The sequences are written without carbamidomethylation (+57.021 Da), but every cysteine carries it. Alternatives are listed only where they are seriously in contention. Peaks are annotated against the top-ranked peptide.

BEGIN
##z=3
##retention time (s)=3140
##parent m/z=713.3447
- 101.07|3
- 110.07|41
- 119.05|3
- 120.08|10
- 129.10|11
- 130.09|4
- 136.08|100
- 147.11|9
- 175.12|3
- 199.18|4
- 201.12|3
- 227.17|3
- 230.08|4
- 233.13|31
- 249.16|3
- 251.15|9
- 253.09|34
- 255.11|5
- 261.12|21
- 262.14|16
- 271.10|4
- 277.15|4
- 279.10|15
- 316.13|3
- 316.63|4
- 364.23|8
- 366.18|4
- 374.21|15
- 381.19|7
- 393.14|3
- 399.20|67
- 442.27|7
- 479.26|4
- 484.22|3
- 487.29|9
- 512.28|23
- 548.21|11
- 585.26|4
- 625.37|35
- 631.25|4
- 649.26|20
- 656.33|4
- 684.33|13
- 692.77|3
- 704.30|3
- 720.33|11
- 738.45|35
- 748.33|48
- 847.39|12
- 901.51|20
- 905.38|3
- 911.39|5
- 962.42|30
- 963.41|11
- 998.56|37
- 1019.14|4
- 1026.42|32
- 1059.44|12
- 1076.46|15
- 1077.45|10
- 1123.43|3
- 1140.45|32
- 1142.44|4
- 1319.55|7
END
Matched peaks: y1 147.11, y2 262.14, y3 399.20, y4 512.28, y5 625.37, y6 738.45, y7 901.51, y8 998.56, b4 548.21, b5 649.26, b6 748.33, b7 911.39, b8 1026.42, b9 1140.45, y1-18 129.10, y1-17 130.09, y3-18 381.19, b2-17 255.11, b5-64 585.26, b5-18 631.25, b5-18^2 316.13, b6-64 684.33, b7-64 847.39, b8-64 962.42, b9-64 1076.46, b9-17 1123.43, a6 720.33, int IL-28 199.18, int TV 201.12, int IL 227.17, int DN 230.08, int PY-28 233.13, int YI-28 249.16, int IH 251.15, int HD 253.09, int PY 261.12, int YI 277.15, int YD 279.10, int LIH 364.23, int IHD 366.18, int PYI 374.21, int YDN 393.14, int LIHD 479.26, int PYIL 487.29, immonium H 110.07, immonium Y 136.08
Potential peptides:
1. DRM[Oxidation]ETVYDNPYILIHDK | 99%
Elemental formula: C94H144N24O31S; Theoretical neutral mass: 2137.0150 Da; Precursor mass error: -1.3 ppm; Cleavages seen: 13 of 16; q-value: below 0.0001; Protein: Chaperonin GroEL (groEL, A0AA87TFM2); Residues: 208-224

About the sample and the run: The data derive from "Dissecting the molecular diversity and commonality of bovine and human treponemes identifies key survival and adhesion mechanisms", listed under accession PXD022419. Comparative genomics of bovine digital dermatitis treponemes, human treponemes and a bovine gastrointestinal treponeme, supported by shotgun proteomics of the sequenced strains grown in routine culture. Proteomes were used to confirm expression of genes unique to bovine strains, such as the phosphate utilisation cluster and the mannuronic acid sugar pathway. Experimental condition: material: cell pellet. The proteins had been digested by trypsin. Instrument for these spectra: Q Exactive.